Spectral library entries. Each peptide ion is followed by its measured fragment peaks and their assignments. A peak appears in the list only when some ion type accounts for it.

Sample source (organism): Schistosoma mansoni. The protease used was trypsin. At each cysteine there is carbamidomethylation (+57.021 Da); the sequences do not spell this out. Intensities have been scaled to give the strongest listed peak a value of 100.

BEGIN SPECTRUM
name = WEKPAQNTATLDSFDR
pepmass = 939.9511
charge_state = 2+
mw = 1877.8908
"m/z (Th)","INTENSITY (%)","annotation"
"1435.678","100","y13"
"1418.668","11","y13-NH3"
"1417.689","3","y13-H2O"
"1355.679","2","b12"
"1338.634","8","y12"
"1320.642","2","y12-H2O"
"1267.607","5","y11"
"1249.563","4","y11-H2O"
"1139.536","18","y10"
"1122.509","2","y10-NH3"
"1110.514","3","b10-NH3"
"1025.486","9","y9"
"924.442","14","y8"
"853.406","9","y7"
"835.403","2","y7-H2O"
"782.388","5","y14++"
"752.360","3","y6"
"718.343","2","y13++"
"713.333","1","b13-NH3++"
"639.272","6","y5"
"634.289","2","y11++"
"524.247","34","y4"
"427.197","2","b3-NH3"
"316.126","8","b2"
"297.156","7","internal-PAQ"
"288.134","6","a2"
"258.144","2","internal-EK"
"243.110","2","internal-QN"
"240.134","12","internal-EK-H2O"
"229.116","3","internal-LD"
"201.123","7","internal-LD-CO"
"175.119","23","y1"
"169.097","2","internal-PA"
"158.093","3","y1-NH3"
"141.102","2","internal-PA-CO"
END SPECTRUM
Confidence in the match: high, 99%

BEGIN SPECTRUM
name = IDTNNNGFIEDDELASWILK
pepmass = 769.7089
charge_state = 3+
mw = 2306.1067
"m/z (Th)","INTENSITY (%)","annotation"
"1189.612","12","y10"
"1074.580","15","y9"
"959.554","16","y8"
"859.357","12","b8-NH3"
"830.510","42","y7"
"717.427","100","y6"
"712.289","12","b7-NH3"
"646.394","29","y5"
"559.364","10","y4"
"458.241","11","internal-LASW"
"373.282","9","y3"
"360.104","7","internal-EDD"
"345.156","12","internal-ASW"
"342.095","8","internal-EDD-H2O"
"327.146","7","internal-ASW-H2O"
"274.119","10","internal-SW"
"260.197","34","y2"
"245.077","17","internal-ED"
"243.134","6","internal-IE"
"229.119","5","b2"
"227.176","4","internal-IL"
"227.066","6","internal-ED-H2O"
"217.082","5","internal-DT"
"215.139","9","internal-IE-CO"
"201.123","7","a2"
"199.071","4","internal-DT-H2O"
"159.091","27","W immonium"
END SPECTRUM
Confidence in the match: high, 99%

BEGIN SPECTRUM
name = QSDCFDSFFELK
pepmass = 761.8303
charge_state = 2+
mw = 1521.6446
"m/z (Th)","INTENSITY (%)","annotation"
"1394.589","7","y11"
"1307.562","28","y10"
"1245.453","45","b10-H2O"
"1192.530","19","y9"
"1116.409","19","b9-H2O"
"1032.503","64","y8"
"1014.492","8","y8-H2O"
"969.341","27","b8-H2O"
"885.434","100","y7"
"867.421","5","y7-H2O"
"822.268","23","b7-H2O"
"770.407","67","y6"
"735.240","26","b6-H2O"
"683.375","17","y5"
"620.214","3","b5-H2O"
"536.308","53","y4"
"511.217","13","internal-SFFE"
"497.204","9","internal-FDSF"
"474.128","15","b4-NH3"
"473.148","4","b4-H2O"
"424.188","12","internal-FFE"
"423.133","12","internal-DCF"
"390.203","7","internal-FEL"
"389.239","19","y3"
"382.177","9","internal-SFF"
"371.229","35","y3-H2O"
"350.134","17","internal-FDS"
"331.125","54","b3"
"314.098","25","b3-NH3"
"313.114","21","b3-H2O"
"308.106","3","internal-CF"
"295.145","7","internal-FF"
"280.112","8","internal-CF-CO"
"277.118","29","internal-FE"
"276.065","14","internal-DC"
"267.150","3","internal-FF-CO"
"260.197","67","y2"
"249.124","4","internal-FE-CO"
"242.186","9","y2-H2O"
"235.108","12","internal-SF"
"216.098","12","b2"
"207.113","4","internal-SF-CO"
"203.066","4","internal-SD"
"199.071","17","b2-NH3"
"198.087","12","b2-H2O"
"188.103","16","a2"
"185.056","5","internal-SD-H2O"
"147.113","58","y1"
"133.043","31","C(cam) immonium"
"130.086","36","y1-NH3"
"129.102","44","y1-H2O"
"120.081","95","F immonium"
END SPECTRUM
Confidence in the match: high, 99%